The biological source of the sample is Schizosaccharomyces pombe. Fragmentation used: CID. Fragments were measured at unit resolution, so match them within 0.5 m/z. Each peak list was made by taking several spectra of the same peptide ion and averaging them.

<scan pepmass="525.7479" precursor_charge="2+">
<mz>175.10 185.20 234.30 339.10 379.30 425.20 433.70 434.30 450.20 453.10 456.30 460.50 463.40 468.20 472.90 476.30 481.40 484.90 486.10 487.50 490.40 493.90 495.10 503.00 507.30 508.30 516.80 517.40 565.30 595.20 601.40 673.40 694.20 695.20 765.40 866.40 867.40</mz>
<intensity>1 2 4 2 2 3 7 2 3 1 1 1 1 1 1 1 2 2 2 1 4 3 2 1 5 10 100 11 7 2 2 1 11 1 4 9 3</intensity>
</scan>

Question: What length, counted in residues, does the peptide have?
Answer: Peptide length = 10 residues.

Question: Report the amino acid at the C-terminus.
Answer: R (arginine).

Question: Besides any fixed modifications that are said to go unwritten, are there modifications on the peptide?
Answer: Yes, it is modified: oxidation on M9.

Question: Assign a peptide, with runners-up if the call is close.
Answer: LATAEDAGM(+15.99)R, 0.99

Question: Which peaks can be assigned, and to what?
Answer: 516.80: precursor-H2O++ | 694.20: y(6) | 866.40: y(8) | 565.30: y(5) | 433.70: y(8)++ | 765.40: y(7) | 450.20: y(4) | 867.40: y(8) isotope | 379.30: y(3) | 695.20: y(6) isotope

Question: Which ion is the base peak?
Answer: Peak m/z 516.80 -> precursor-H2O++: the whole peptide after loss of water.

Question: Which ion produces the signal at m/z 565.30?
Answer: m/z 565.30 is assigned as y(5), that is, the last 5 residues (DAGMR), charge 1+.